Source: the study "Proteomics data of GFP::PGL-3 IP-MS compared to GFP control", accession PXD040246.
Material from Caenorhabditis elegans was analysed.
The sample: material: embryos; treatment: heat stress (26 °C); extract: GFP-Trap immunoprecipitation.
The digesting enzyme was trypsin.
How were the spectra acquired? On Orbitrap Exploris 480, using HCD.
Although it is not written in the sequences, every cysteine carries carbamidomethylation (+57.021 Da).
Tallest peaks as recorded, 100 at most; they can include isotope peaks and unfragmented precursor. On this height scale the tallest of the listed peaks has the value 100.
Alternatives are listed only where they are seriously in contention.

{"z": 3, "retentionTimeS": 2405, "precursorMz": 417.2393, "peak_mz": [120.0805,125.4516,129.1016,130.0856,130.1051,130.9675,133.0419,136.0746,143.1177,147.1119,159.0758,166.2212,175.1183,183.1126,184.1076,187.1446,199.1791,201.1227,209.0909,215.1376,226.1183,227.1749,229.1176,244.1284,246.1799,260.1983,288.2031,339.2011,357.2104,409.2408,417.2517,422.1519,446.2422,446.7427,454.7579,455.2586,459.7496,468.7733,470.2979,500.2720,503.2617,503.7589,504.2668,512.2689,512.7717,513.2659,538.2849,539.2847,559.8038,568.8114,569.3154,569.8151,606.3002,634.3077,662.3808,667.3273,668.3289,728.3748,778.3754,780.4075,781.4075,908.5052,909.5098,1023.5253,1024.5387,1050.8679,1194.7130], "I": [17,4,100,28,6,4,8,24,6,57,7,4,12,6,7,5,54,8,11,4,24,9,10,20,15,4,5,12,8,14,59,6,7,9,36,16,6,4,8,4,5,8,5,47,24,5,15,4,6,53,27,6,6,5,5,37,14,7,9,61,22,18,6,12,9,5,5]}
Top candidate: LLDKLEEYVK, 99%
Precursor error: -0.4 ppm
Cleavages seen: 9 of 9
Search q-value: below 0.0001
Neutral mass: 1248.696 Da
Order not fixed by the main ion series: none
Fragment annotation: y1 (147.1119); y2 (246.1799); y3 (409.2408); y4 (538.2849); y5 (667.3273); y6 (780.4075); y7 (908.5052); y7^2+ (454.7579); y8 (1023.5253); y8^2+ (512.2689); y9^2+ (568.8114); b2 (227.1749); b4 (470.2979); y1-H2O (129.1016); y1-NH3 (130.0856); y7-NH3^2+ (446.2422); y8-H2O^2+ (503.2617); y8-NH3^2+ (503.7589); y9-H2O^2+ (559.8038); a2 (199.1791); int. LD-CO (201.1227); int. LD (229.1176); int. DK (244.1284); int. LDK (357.2104); int. EEY (422.1519); int. KLEE (500.2720); imm(Y) (136.0746); y1-H2O 13C (130.1051); y7^2+ 13C (455.2586); y8^2+ 13C (512.7717); y4 13C (539.2847); y9^2+ 13C (569.3154); y9^2+ 13C2 (569.8151); y5 13C (668.3289); y6 13C (781.4075); y7 13C (909.5098)